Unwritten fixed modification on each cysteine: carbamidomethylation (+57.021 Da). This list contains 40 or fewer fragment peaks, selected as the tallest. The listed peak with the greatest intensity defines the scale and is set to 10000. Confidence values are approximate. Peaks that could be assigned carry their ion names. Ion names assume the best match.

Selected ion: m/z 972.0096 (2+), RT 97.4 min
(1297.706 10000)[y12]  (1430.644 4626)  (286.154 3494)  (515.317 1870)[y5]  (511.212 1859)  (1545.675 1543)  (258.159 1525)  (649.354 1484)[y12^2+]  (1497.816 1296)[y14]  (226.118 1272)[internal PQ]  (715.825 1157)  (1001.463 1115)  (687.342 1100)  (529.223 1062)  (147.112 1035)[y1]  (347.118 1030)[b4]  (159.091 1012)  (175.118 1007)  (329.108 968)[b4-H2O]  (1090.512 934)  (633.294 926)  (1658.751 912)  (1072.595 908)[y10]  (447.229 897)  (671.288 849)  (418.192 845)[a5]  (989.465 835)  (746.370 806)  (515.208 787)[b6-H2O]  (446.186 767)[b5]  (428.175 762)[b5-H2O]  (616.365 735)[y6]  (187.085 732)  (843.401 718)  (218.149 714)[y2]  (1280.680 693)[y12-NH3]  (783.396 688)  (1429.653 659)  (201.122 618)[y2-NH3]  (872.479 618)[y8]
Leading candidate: DSSGVSLPQSLQQTPSIAK [99%]
Chemical formula: C82H139N23O31 | Calculated mass: 1942.0007 Da | Share of listed intensity explained: 48% | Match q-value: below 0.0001 | Order not fixed by the main ion series: D1-G4, S6-L7, P8-Q9, S10-L11, P15-I17

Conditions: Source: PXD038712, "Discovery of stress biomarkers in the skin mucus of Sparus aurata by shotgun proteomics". The sample was obtained from Sparus aurata. Sample conditions: material: skin mucus; treatment: repeated net-handling. Digestion protease: trypsin. Run on Q Exactive.